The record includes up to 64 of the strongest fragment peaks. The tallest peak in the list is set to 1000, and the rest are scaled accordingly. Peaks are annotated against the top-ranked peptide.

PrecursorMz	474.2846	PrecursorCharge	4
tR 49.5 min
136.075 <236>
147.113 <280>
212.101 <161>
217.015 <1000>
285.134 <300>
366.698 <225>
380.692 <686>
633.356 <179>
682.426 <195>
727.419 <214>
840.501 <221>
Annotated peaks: y1 +K = 147.113, y7 = 727.419, y8 +I = 840.501, b6 = 682.426
Likeliest peptide: ILREGLSTAIIGRPNVGK, weak, 60%
Precursor neutral mass: 1893.109 Da

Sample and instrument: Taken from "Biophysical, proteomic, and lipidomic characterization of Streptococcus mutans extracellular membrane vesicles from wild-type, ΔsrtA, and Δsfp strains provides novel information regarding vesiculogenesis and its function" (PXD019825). The sample originates from Streptococcus mutans serotype C. Experimental condition: material: cytoplasmic membrane; medium: Terleckyj defined medium; genotype: srtA deletion. Protease used: trypsin. Data acquired on Q Exactive HF.